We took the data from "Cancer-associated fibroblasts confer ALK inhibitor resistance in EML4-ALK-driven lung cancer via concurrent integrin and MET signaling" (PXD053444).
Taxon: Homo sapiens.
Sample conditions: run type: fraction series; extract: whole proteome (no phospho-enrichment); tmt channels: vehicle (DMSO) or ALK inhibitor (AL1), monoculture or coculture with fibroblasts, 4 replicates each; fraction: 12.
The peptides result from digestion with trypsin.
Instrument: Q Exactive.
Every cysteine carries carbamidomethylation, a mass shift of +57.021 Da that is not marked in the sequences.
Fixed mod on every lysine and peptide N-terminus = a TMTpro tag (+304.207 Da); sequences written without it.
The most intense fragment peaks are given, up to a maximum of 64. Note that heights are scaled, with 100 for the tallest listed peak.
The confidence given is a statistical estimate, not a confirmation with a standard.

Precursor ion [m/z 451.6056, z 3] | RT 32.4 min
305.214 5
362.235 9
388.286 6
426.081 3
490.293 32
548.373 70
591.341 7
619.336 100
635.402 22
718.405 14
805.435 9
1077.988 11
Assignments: 548.373 (y2); 635.402 (y3); 362.235 (b1); 490.293 (b2); 619.336 (b3); 718.405 (b4); 805.435 (b5); 591.341 (a3); 305.214 (whole tag)
Putative IDs:
1) GQEVSPK [0.99]
PTMs: only the fixed ones; Elemental formula: C47[13C]14H103N11[15N]4O18; Calculated mass: 1351.7957 Da; Mass error: -0.5 ppm; Share of listed intensity explained: 93%; Backbone bonds with an ion: 5 of 6; Observed mass: 1351.795 Da; Order not shown by the fragments: P6-K7